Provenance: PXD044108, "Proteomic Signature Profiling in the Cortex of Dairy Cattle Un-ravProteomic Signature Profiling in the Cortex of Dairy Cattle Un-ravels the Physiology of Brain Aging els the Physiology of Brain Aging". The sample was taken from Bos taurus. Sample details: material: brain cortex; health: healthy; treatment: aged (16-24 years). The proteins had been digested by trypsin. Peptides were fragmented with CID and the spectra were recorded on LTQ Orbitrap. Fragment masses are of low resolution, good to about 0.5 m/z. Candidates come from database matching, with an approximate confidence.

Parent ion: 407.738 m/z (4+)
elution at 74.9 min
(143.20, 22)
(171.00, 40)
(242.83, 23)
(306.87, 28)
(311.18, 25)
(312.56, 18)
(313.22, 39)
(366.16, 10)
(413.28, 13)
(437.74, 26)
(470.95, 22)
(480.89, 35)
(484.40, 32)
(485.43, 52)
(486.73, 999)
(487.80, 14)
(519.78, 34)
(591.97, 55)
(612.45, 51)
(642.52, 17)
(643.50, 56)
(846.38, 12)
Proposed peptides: none found
Measured neutral mass: 1626.923 Da